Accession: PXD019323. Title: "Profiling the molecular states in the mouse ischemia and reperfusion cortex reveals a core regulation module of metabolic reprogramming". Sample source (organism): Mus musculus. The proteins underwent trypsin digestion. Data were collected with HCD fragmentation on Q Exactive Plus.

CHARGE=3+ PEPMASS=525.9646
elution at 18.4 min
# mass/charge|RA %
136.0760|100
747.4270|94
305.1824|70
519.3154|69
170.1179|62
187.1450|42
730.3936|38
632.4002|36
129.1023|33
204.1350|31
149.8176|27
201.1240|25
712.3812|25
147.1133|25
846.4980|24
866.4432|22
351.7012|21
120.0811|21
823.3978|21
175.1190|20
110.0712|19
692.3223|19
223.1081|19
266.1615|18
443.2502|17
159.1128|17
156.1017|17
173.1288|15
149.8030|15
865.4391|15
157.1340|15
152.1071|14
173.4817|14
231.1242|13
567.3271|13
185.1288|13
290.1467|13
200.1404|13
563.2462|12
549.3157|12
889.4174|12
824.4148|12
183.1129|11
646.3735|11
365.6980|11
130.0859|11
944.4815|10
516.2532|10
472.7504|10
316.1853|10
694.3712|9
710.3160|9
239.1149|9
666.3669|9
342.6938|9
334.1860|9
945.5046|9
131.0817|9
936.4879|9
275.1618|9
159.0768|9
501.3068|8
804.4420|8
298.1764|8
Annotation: y1 +K = 147.1133 | y2 +G = 204.1350 | y3 +T = 305.1824 | y4 +K[hydroxyisobutyryl] = 519.3154 | y5 +I = 632.4002 | y6 +D = 747.4270 | y7 +V = 846.4980 | b2 +KH = 266.1615 | b5 +TLS = 567.3271 | b6 +Y = 730.3936 | b6++ = 365.6980 | b8 +VD = 944.4815 | b8++ = 472.7504 | y1-H2O = 129.1023 | y1-NH3 = 130.0859 | y4-H2O = 501.3068 | b5-H2O = 549.3157 | b5-H2O++ = 275.1618 | b6-H2O = 712.3812 | int. TG-CO = 131.0817 | int. TG = 159.0768 | int. LS-CO = 173.1288 | int. LS-H2O = 183.1129 | int. LS = 201.1240 | int. HT = 239.1149 | int. K[hydroxyisobutyryl]T-H2O = 298.1764 | int. K[hydroxyisobutyryl]T = 316.1853 | int. DIK[hydroxyisobutyryl] = 443.2502 | H immonium = 110.0712 | Y immonium = 136.0760
Rank 1: KHTLSYVDIK[hydroxyisobutyryl]TGK (prob. 90%)
Precursor error: +3.3 ppm | Share of listed intensity explained: 58% | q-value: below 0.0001 | Protein match: Succinate dehydrogenase [ubiquinone] flavoprotein subunit, mitochondrial (Sdha, Q8K2B3) | Order not fixed by the main ion series: K1-H2, T3-S5